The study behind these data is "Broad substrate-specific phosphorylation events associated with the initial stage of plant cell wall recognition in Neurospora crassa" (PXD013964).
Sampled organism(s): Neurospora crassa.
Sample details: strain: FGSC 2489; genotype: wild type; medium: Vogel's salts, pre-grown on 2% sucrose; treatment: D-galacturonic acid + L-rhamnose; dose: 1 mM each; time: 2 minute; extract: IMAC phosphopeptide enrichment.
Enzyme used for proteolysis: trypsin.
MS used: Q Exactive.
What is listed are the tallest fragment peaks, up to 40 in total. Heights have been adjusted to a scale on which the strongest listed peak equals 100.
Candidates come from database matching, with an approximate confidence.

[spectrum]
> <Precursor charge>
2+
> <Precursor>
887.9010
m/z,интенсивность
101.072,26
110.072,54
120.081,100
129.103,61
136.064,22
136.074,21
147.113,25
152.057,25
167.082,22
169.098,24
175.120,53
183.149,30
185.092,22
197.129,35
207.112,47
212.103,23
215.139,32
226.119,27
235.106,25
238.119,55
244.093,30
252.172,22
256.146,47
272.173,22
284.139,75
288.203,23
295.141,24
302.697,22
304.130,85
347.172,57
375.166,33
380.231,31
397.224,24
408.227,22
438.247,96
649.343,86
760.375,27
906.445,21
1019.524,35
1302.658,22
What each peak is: 147.11 [y1 +K]; 438.25 [y4 +PGH]; 649.34 [y6 +PN]; 906.45 [y8 +QE]; 1019.52 [y9 +L]; 1302.66 [y11 +PW]; 235.11 [b2 +SF]; 129.10 [y1-H2O]; 760.38 [y7-H2O]; 304.13 [b3-H3PO4]; 375.17 [b4-H3PO4]; 207.11 [a2]; 169.10 [int. AP]; 212.10 [int. PN]; 256.15 [int. PW-CO]; 284.14 [int. PW]; 397.22 [int. PWL]; 101.07 [imm Q]; 110.07 [imm H]; 120.08 [imm F]
ID: SFS[Phospho]APWLQEPNPGHK
Assignment confidence: 0.80
Alternative assignments: S[Phospho]FSAPWLQEPNPGHK, 0.20
The peaks do not settle the modification site.
From protein: Nuclear pore complex protein An-Nup82 (NCU00209, Q7RXL7)
Protein's organism: Neurospora crassa